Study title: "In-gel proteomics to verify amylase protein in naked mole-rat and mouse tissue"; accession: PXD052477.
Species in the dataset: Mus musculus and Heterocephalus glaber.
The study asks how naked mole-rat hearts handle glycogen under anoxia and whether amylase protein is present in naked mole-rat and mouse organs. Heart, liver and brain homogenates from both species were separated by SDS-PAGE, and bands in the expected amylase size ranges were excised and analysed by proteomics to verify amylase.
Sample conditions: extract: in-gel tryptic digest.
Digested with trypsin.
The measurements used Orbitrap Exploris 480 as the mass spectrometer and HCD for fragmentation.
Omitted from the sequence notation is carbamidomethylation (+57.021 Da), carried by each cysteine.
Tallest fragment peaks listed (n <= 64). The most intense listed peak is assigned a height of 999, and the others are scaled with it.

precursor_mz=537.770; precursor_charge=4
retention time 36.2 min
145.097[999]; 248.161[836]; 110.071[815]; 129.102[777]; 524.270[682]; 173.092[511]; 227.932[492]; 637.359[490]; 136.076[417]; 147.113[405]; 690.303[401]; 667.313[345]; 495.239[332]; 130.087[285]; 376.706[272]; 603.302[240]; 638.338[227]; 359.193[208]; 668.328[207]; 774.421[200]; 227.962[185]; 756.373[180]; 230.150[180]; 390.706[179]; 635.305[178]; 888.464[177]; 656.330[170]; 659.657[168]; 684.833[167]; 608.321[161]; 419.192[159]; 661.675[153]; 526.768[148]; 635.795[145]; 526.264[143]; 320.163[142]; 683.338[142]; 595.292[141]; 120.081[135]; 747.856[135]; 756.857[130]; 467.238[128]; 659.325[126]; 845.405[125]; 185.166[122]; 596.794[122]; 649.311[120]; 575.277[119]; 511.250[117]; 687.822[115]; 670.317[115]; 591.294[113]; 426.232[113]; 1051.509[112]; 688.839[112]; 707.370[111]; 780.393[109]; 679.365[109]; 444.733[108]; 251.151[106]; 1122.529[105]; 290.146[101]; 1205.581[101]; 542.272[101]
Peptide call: TANKDHLVM[+15.9949]AYNHLFETK
How sure: 99%
Also possible: n/a
Chemical formula: C95H146N26O29S; Cleavages seen: 12 of 17; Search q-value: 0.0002; Source protein: peptidylprolyl isomerase (Fkbp3, A0AAX6TET3); Residues: 66-83; Residues the ladder does not order: T1-A2, N3-H6, M9-A10
Fragment annotation: 110.071 immonium H, 120.081 immonium F, 129.102 y1-H2O, 130.087 y1-NH3, 136.076 immonium Y, 145.097 a2, 147.113 y1, 173.092 b2, 230.150 y2-H2O, 248.161 y2, 251.151 internal HL, 359.193 y3-H2O, 390.706 b7++, 444.733 y7++, 524.270 y4, 526.264 y8++, 526.768 y8++ isotope, 542.272 b14+++, 591.294 b15+++, 603.302 y10-CH4SO++, 635.305 y10++, 637.359 y5, 649.311 b6-H2O, 659.325 y16+++, 659.657 y16+++ isotope, 667.313 b6, 684.833 y11++, 687.822 b12++, 747.856 b13-NH3++, 774.421 y6, 780.393 b7, 888.464 y7, 1051.509 y8